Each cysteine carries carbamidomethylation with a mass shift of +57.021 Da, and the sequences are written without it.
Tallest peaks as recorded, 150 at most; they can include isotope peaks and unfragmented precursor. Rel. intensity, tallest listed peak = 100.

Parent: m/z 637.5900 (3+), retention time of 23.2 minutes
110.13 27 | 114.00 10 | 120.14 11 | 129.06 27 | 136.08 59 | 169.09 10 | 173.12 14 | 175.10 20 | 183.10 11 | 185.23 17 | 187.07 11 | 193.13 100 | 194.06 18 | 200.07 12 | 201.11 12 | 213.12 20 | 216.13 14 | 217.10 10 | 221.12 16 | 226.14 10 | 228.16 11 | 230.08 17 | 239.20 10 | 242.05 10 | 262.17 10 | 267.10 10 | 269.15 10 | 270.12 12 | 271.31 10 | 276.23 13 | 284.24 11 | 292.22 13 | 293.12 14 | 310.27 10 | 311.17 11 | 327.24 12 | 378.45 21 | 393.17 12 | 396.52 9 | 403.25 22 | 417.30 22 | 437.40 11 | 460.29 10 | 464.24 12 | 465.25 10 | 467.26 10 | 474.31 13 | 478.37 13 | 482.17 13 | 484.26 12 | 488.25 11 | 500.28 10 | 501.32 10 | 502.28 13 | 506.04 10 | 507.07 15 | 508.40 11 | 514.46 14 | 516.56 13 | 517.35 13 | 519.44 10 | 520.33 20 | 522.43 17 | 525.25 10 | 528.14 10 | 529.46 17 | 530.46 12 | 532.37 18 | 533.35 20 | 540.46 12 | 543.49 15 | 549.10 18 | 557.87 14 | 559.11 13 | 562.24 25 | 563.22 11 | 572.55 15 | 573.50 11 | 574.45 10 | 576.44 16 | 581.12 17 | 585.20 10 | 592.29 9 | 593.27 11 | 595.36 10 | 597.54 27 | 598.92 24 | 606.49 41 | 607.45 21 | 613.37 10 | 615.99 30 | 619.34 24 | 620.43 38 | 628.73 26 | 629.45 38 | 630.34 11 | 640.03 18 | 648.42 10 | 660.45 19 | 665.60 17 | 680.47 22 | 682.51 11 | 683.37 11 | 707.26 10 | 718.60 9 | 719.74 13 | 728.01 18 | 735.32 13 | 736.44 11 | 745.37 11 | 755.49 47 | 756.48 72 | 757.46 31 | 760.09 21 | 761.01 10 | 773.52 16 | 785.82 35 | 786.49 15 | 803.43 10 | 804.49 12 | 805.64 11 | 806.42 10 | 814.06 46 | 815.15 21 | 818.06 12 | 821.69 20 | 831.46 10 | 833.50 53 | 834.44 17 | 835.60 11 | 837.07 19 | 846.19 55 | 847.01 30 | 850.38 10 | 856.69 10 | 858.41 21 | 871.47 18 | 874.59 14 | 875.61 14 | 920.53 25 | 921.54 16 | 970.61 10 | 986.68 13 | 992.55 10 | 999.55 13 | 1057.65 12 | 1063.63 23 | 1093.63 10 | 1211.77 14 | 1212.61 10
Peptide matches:
1) GYGDCM[+15.9949]PGHSPGFEGGGGR [high, 99%]
Formula: C78H111N25O28S2; Mass error: +0.5 ppm; Matched intensity: 23%; Backbone bonds with an ion: 10 of 18; From protein: DEAD/DEAH box helicase domain-containing protein (TGME49_284050, S8F542); Protein positions: 2509-2527; Protein's organism: Toxoplasma gondii; Precursor neutral mass: 1909.748 Da
What each peak is: 110.13 = imm. H, 120.14 = imm. F, 136.08 = imm. Y, 175.10 = y1, 193.13 = a2, 221.12 = b2, 393.17 = b4, 403.25 = y5, 417.30 = y9++, 529.46 = y11++, 532.37 = y6, 557.87 = y12++, 606.49 = y13++, 760.09 = y15++, 833.50 = y9, 834.44 = y9 isotope, 846.19 = y17++, 920.53 = y10, 921.54 = y10 isotope, 1057.65 = y11, 1211.77 = y13, 1212.61 = y13 isotope

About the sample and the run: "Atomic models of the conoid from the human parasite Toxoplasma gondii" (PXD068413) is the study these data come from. The sample analysed here came from Toxoplasma gondii. For digestion, trypsin was used. These spectra were measured on Orbitrap Eclipse. MS2 resolution: low (0.5 m/z tolerance).